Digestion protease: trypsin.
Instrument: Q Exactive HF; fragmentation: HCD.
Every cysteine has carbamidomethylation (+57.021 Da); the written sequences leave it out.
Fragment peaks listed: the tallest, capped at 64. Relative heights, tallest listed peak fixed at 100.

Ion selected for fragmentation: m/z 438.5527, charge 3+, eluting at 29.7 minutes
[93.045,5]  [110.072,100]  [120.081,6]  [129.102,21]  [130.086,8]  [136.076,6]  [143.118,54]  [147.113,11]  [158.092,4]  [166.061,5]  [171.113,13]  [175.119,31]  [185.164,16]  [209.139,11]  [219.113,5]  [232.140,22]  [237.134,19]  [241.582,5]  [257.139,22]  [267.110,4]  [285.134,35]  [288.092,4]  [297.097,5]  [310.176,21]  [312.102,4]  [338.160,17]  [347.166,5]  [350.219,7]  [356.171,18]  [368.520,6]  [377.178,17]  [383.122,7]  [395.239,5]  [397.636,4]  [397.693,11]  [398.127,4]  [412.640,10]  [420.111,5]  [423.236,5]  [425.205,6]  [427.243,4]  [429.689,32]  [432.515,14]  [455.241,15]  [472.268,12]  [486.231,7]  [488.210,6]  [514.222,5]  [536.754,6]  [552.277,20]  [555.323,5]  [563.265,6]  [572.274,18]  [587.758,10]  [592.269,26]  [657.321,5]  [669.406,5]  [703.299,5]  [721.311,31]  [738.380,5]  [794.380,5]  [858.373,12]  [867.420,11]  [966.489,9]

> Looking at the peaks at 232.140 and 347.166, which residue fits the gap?
Here the gap is 115.026, a match for aspartate (D) with its residue mass of 115.027.

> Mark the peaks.
| m/z | ion |
|---|---|
| 175.119 | y(1)+ |
| 232.140 | y(2)+ |
| 347.166 | y(3)+ |
| 592.269 | y(6)+ |
| 721.311 | y(7)+ |
| 858.373 | y(8)+ |
| 429.689 | y(8)++ |
| 486.231 | y(9)++ |
| 536.754 | y(10)++ |
| 572.274 | y(11)++ |
| 171.113 | b(2)+ |
| 158.092 | y(1)-NH3+ |
| 703.299 | y(7)-H2O+ |
| 563.265 | y(11)-H2O++ |
| 143.118 | a(2)+ |
| 267.110 | int. HE |
| 423.236 | int. ATLH |
| 110.072 | imm H |

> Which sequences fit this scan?
  AVATLHEGSTDGR: near certain, 99%
Likely interfering peptide: IVHVEANKDYK, charge 3, m/z 439.24; its peaks: y(1)+ 147.113, y(2)+ 310.176, b(3)+ 350.219, y(3)+ 425.205, y(6)+ 738.380, y(7)+ 867.420, y(8)+ 966.489